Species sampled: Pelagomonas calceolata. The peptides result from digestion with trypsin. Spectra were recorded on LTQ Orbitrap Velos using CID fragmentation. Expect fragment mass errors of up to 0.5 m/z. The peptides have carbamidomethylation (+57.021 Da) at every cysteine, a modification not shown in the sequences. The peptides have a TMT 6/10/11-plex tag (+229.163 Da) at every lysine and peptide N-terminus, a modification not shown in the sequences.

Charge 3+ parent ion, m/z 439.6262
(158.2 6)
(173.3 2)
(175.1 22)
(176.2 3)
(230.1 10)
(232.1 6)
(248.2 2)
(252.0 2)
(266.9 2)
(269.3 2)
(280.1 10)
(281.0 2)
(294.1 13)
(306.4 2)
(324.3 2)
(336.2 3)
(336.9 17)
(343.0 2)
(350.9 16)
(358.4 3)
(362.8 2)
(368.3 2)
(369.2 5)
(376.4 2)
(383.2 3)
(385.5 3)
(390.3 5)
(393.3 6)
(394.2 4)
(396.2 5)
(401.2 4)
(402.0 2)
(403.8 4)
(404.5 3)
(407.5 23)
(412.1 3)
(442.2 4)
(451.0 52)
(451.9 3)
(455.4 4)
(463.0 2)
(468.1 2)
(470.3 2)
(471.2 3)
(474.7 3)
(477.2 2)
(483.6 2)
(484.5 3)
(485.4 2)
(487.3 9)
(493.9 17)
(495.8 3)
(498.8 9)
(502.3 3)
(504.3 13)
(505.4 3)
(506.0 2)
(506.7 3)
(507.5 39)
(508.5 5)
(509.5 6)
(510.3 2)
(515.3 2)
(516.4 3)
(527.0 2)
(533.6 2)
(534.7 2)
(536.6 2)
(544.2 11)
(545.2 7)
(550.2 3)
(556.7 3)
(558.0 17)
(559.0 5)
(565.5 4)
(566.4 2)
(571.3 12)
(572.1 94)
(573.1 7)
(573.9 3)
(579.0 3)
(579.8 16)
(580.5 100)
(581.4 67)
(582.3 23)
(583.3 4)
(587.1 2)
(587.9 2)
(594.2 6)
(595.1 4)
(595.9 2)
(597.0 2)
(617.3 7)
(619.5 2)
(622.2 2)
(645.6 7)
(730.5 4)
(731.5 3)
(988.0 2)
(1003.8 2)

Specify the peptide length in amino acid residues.
The peptide is 7 residues long.

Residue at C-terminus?
Arginine (R)

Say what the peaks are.
175.1 -> y1 +R; 504.3 -> y4 +SIE; 617.3 -> y5 +L; 730.5 -> y6 +L; 294.1 -> b1++ +K; 350.9 -> b2++ +L; 407.5 -> b3++ +L; 451.0 -> b4++ +S; 507.5 -> b5++ +I; 572.1 -> b6++ +E; 487.3 -> y4-NH3; 498.8 -> b5-NH3++ or b5-H2O++; 505.4 -> y4 iso1

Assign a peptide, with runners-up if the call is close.
KLLSIER - 90% or KLISIER - 5%

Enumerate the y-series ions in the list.
y1, y4, y5 and y6.

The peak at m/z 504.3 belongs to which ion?
The signal at m/z 504.3 is annotated y4: the last 4 residues (SIER), charge 1+.

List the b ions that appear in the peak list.
b1, b2, b3, b4, b5 and b6.

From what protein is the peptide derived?
Importin subunit alpha (PCAL00307_LOCUS4917, A0A6S8SBV1), residues 97 to 103; it is shared, with other genes numbering 2.